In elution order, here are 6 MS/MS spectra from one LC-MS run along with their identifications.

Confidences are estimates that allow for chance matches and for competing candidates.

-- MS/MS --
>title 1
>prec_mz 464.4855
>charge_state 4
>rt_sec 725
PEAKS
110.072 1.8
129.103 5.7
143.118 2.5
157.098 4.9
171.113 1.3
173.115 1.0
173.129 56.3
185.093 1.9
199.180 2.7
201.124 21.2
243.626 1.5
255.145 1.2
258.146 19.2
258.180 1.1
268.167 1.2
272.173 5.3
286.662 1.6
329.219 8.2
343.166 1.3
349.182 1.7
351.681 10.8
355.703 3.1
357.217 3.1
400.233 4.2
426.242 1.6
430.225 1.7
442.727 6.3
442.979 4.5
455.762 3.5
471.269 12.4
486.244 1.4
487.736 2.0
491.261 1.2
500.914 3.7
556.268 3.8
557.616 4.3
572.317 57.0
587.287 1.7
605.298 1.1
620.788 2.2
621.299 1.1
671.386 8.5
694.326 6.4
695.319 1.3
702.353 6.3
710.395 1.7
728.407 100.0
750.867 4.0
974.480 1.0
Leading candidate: SPGIIFEHDSGKTHSSR [90%]
Interpreted peaks: 349.182 -> y3, 486.244 -> y4, 243.626 -> y4²⁺, 587.287 -> y5, 430.225 -> y8²⁺, 974.480 -> y9, 487.736 -> y9²⁺, 556.268 -> y10²⁺, 620.788 -> y11²⁺, 694.326 -> y12²⁺, 750.867 -> y13²⁺, 500.914 -> y13³⁺, 557.616 -> y15³⁺, 442.727 -> y16⁴⁺, 185.093 -> b2, 157.098 -> a2, 110.072 -> H immonium, 442.979 -> y16⁴⁺ 13C

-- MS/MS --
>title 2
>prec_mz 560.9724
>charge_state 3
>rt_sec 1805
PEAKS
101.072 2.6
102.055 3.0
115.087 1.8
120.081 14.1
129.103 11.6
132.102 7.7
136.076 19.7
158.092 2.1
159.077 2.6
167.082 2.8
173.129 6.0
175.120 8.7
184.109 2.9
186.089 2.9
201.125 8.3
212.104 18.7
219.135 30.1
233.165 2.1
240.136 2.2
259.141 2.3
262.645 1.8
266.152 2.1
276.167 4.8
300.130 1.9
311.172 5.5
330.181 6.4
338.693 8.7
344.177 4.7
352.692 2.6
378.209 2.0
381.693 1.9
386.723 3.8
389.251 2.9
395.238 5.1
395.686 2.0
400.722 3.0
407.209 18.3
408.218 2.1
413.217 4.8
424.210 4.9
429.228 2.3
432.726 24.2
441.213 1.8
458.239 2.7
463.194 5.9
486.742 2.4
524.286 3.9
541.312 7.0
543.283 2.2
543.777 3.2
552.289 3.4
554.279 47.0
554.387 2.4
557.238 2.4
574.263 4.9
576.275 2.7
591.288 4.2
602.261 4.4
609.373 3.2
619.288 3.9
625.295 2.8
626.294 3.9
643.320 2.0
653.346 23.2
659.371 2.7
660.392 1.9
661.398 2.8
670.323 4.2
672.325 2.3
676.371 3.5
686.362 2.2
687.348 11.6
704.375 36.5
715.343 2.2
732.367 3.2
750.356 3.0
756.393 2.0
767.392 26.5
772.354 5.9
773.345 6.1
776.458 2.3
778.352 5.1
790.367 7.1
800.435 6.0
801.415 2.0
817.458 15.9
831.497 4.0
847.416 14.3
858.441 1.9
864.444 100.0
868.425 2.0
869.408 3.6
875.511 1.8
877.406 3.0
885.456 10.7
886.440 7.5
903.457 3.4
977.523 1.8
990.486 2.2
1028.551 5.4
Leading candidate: IKNANYLPNVFMTR [99%]
Interpreted peaks: 175.120 -> y1, 276.167 -> y2, 407.209 -> y3, 554.279 -> y4, 653.346 -> y5, 767.392 -> y6, 864.444 -> y7, 432.726 -> y7²⁺, 977.523 -> y8, 541.312 -> b5, 704.375 -> b6, 352.692 -> b6²⁺, 817.458 -> b7, 1028.551 -> b9, 158.092 -> y1-NH3, 259.141 -> y2-NH3, 750.356 -> y6-NH3, 847.416 -> y7-NH3, 424.210 -> y7-NH3²⁺, 524.286 -> b5-NH3, 262.645 -> b5-NH3²⁺, 686.362 -> b6-H2O, 687.348 -> b6-NH3, 344.177 -> b6-NH3²⁺, 800.435 -> b7-NH3, 400.722 -> b7-NH3²⁺, 184.109 -> int(PN-CO), 186.089 -> int(NA), 212.104 -> int(PN), 300.130 -> int(NAN), 311.172 -> int(PNV), 458.239 -> int(PNVF), 463.194 -> int(NANY), 120.081 -> F immonium, 136.076 -> Y immonium

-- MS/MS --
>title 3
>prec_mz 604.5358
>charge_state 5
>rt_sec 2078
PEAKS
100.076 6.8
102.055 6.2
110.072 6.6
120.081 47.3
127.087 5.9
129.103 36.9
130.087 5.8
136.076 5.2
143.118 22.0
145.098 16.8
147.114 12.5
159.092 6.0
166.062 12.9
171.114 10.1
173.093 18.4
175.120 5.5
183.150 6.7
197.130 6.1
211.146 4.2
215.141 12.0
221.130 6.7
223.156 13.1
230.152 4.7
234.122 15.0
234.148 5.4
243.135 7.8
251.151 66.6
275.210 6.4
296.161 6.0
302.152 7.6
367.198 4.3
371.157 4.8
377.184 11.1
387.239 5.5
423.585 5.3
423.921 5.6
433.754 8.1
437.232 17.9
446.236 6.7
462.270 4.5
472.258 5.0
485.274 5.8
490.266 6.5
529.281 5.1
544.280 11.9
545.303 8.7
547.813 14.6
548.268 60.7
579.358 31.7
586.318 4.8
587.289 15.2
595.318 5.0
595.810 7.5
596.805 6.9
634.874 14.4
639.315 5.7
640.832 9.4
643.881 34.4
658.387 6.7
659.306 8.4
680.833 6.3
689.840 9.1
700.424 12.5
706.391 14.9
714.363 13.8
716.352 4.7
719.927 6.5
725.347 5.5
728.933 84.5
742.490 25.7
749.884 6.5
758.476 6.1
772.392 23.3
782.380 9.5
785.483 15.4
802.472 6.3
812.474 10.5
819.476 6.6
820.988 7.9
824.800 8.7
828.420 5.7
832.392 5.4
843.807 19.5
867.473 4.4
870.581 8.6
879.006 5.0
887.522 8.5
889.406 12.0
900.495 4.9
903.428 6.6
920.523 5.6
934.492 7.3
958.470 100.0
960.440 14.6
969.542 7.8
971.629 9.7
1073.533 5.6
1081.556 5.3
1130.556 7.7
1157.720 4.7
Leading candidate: ATFGIGPGDKATFDALGIEWTKPVGTIKK [99%]
Interpreted peaks: 147.114 -> y1, 275.210 -> y2, 742.490 -> y7, 870.581 -> y8, 971.629 -> y9, 1157.720 -> y10, 579.358 -> y10²⁺, 643.881 -> y11²⁺, 700.424 -> y12²⁺, 728.933 -> y13²⁺, 785.483 -> y14²⁺, 820.988 -> y15²⁺, 824.800 -> y23³⁺, 843.807 -> y24³⁺, 900.495 -> y26³⁺, 173.093 -> b2, 377.184 -> b4, 490.266 -> b5, 689.840 -> b14²⁺, 725.347 -> b15²⁺, 129.103 -> y1-H2O, 130.087 -> y1-NH3, 634.874 -> y11-H2O²⁺, 719.927 -> y13-H2O²⁺, 812.474 -> y15-NH3²⁺, 302.152 -> b3-H2O, 472.258 -> b5-H2O, 529.281 -> b6-H2O, 680.833 -> b14-H2O²⁺, 716.352 -> b15-H2O²⁺, 1130.556 -> b22-NH3²⁺, 145.098 -> a2, 462.270 -> a5, 102.055 -> E immonium, 120.081 -> F immonium, 159.092 -> W immonium

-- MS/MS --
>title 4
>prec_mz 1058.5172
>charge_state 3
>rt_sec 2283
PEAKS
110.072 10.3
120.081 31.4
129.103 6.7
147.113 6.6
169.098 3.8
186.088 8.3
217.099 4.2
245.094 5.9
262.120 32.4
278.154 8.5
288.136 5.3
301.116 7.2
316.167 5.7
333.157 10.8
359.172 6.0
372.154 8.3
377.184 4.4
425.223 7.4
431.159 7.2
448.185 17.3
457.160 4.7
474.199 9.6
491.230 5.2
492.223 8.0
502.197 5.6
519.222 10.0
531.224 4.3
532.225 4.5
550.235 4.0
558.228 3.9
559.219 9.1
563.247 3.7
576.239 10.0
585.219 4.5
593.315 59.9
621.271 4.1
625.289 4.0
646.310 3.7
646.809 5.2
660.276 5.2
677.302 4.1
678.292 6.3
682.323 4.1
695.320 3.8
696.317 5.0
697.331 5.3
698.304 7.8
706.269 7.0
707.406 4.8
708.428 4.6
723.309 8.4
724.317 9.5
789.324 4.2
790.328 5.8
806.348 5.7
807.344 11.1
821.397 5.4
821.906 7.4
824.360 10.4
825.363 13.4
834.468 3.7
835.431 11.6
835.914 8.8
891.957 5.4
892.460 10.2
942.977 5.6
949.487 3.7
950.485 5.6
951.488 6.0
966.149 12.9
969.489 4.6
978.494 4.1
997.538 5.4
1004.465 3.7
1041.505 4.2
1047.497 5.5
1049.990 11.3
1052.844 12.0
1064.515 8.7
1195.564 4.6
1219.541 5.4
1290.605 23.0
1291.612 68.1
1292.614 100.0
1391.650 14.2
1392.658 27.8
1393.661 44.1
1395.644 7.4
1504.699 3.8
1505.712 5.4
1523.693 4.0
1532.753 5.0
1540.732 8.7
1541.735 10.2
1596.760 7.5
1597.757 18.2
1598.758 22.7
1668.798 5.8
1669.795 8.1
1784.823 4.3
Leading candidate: YDGRPFTPEWIVAHLTAGDSGTSHMQTAK [90%]
Interpreted peaks: 147.113 -> y1, 1047.497 -> y10, 1219.541 -> y12, 1391.650 -> y14, 696.317 -> y14²⁺, 1504.699 -> y15, 821.397 -> y16²⁺, 1505.712 -> y28²⁺, 492.223 -> b4, 625.289 -> b10²⁺, 1532.753 -> b13, 1669.795 -> b14, 891.957 -> b15²⁺, 129.103 -> y1-H2O, 969.489 -> b17-NH3²⁺, 1052.844 -> precursor-NH3³⁺, 110.072 -> H immonium, 120.081 -> F immonium, 821.906 -> y16²⁺ 13C, 892.460 -> b15²⁺ 13C

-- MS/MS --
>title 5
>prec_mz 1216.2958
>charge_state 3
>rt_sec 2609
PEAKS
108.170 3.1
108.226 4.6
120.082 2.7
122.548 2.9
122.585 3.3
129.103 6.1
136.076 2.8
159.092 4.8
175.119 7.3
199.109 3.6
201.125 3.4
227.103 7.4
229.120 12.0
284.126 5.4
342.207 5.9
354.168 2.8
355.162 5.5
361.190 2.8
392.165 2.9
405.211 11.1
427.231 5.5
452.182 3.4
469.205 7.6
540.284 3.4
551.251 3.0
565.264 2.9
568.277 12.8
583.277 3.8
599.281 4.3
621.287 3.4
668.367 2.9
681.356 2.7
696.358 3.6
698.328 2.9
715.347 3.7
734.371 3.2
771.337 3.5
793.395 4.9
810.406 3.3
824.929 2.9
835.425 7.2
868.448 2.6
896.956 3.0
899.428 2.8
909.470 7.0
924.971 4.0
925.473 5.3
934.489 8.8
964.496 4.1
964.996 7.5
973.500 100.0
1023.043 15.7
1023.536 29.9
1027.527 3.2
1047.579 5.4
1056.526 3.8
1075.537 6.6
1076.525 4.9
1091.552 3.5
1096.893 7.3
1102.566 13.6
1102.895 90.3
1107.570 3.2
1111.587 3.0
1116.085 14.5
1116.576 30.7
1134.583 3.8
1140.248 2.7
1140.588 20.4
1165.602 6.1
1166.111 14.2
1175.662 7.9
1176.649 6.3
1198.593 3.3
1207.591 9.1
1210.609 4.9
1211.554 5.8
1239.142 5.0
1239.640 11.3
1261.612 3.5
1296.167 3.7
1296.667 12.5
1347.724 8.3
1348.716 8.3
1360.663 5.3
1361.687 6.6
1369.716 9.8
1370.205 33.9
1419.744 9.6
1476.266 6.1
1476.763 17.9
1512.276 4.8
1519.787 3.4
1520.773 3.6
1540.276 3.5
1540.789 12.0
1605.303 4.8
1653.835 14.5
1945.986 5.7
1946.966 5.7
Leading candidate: LDLPEGANVFNFVWVPGGSKGDGDKIVTLTDTER [99%]
Interpreted peaks: 175.119 -> y1, 405.211 -> y3, 621.287 -> y5, 734.371 -> y6, 835.425 -> y7, 934.489 -> y8, 1047.579 -> y9, 1175.662 -> y10, 1347.724 -> y12, 1519.787 -> y14, 924.971 -> y18²⁺, 1945.986 -> y19, 973.500 -> y19²⁺, 1023.043 -> y20²⁺, 1116.085 -> y21²⁺, 1165.602 -> y22²⁺, 1239.142 -> y23²⁺, 1296.167 -> y24²⁺, 1369.716 -> y25²⁺, 1476.266 -> y27²⁺, 1540.276 -> y29²⁺, 1102.566 -> y31³⁺, 1140.248 -> y32³⁺, 229.120 -> b2, 342.207 -> b3, 696.358 -> b7, 810.406 -> b8, 909.470 -> b9, 1056.526 -> b10, 964.496 -> y19-H2O²⁺, 964.996 -> y19-NH3²⁺, 1107.570 -> y21-NH3²⁺, 201.125 -> a2, 668.367 -> a7, 1210.609 -> precursor-NH3³⁺, 284.126 -> int(PEG), 355.162 -> int(PEGA), 361.190 -> int(NVF), 427.231 -> int(PGGSK), 469.205 -> int(PEGAN), 568.277 -> int(PEGANV), 120.082 -> F immonium, 159.092 -> W immonium, 925.473 -> y18²⁺ 13C, 1023.536 -> y20²⁺ 13C, 1166.111 -> y22²⁺ 13C, 1239.640 -> y23²⁺ 13C, 1348.716 -> y12 13C, 1476.763 -> y27²⁺ 13C, 1540.789 -> y29²⁺ 13C

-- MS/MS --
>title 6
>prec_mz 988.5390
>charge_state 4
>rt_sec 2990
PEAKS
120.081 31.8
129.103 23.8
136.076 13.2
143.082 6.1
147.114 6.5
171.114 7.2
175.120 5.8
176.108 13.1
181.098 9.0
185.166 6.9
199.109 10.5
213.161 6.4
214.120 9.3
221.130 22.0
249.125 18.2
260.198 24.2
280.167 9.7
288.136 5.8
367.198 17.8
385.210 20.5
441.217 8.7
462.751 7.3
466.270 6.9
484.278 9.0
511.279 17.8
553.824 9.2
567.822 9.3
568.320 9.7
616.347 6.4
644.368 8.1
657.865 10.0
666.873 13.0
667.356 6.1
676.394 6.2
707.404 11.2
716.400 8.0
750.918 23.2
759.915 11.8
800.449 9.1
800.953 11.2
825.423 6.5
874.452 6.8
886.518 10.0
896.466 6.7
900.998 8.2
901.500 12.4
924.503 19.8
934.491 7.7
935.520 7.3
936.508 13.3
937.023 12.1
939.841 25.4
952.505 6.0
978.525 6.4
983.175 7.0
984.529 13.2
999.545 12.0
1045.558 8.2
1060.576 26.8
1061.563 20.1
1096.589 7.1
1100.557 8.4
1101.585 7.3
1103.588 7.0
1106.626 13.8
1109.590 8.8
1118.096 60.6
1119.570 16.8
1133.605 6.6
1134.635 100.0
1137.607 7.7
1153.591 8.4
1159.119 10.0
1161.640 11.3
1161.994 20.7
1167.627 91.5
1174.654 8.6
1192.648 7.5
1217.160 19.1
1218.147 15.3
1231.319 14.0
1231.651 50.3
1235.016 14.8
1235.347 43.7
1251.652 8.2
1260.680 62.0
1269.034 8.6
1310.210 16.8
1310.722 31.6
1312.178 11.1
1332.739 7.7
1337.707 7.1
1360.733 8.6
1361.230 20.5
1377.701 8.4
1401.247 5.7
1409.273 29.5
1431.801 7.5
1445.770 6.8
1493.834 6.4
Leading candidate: FTGYSLRVPIPTVSVVDFTAILERDATTEGLRADLK [99%]
Interpreted peaks: 147.114 -> y1, 260.198 -> y2, 901.500 -> y8, 1174.654 -> y11, 1445.770 -> y13, 900.998 -> y16²⁺, 936.508 -> y17²⁺, 1060.576 -> y19²⁺, 1118.096 -> y20²⁺, 1167.627 -> y21²⁺, 1217.160 -> y22²⁺, 1260.680 -> y23²⁺, 1310.210 -> y24²⁺, 1360.733 -> y25²⁺, 1409.273 -> y26²⁺, 939.841 -> y26³⁺, 1161.640 -> y32³⁺, 1235.016 -> y34³⁺, 249.125 -> b2, 825.423 -> b7, 924.503 -> b8, 462.751 -> b8²⁺, 511.279 -> b9²⁺, 1134.635 -> b10, 567.822 -> b10²⁺, 616.347 -> b11²⁺, 1332.739 -> b12, 666.873 -> b12²⁺, 1431.801 -> b13, 716.400 -> b13²⁺, 759.915 -> b14²⁺, 1231.319 -> b34³⁺, 1269.034 -> b35³⁺, 129.103 -> y1-H2O, 978.525 -> y18-NH3²⁺, 1109.590 -> y20-NH3²⁺, 1159.119 -> y21-NH3²⁺, 1251.652 -> y23-H2O²⁺, 288.136 -> b3-H2O, 657.865 -> b12-H2O²⁺, 707.404 -> b13-H2O²⁺, 750.918 -> b14-H2O²⁺, 800.449 -> b15-H2O²⁺, 800.953 -> b15-NH3²⁺, 221.130 -> a2, 171.114 -> int(GL), 181.098 -> int(PT-H2O), 199.109 -> int(PT), 385.210 -> int(PTVS), 484.278 -> int(PTVSV), 120.081 -> F immonium, 136.076 -> Y immonium, 568.320 -> b10²⁺ 13C, 1231.651 -> b34³⁺ 13C, 1235.347 -> y34³⁺ 13C, 1310.722 -> y24²⁺ 13C, 1361.230 -> y25²⁺ 13C

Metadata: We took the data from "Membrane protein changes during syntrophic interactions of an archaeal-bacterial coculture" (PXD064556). The study's record names Nitratidesulfovibrio vulgaris str. Hildenborough and Methanococcus maripaludis S2. The sample: material: whole cells; medium: CCMA medium, anaerobic, 37 °C; time: stationary phase. Peptides were produced with trypsin as the protease. Fragmentation by HCD; spectra measured on Orbitrap Exploris 480.